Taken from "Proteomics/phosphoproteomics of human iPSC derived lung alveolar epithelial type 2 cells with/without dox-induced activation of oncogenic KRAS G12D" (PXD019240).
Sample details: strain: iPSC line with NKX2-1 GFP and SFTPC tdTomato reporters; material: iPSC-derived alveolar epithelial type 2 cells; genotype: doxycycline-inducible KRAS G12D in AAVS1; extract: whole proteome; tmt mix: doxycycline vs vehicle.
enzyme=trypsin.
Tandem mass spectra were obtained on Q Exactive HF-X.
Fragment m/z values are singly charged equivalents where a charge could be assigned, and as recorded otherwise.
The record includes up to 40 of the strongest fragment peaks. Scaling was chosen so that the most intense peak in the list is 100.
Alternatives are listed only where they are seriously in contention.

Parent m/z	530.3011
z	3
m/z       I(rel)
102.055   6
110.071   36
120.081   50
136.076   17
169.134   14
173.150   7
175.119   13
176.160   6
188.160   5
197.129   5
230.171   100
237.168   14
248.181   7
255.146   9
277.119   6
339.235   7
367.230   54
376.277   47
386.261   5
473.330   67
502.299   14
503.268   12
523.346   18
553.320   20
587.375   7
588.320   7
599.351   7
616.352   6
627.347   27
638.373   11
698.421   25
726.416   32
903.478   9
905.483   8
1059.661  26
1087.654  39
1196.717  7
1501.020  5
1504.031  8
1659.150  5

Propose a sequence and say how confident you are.
(+229.16)-HYPVFENPK(+229.16) (confidence 99%)

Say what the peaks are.
102.055 = imm(E), 110.071 = imm(H), 120.081 = imm(F), 136.076 = imm(Y), 169.134 = int. PV-CO, 197.129 = int. PV, 230.171 = tag ion, 237.168 = y2 2+, 277.119 = int. FE, 339.235 = a1, 367.230 = b1, 376.277 = y1, 473.330 = y2, 502.299 = a2, 587.375 = y3, 599.351 = a3, 627.347 = b3, 698.421 = a4, 726.416 = b4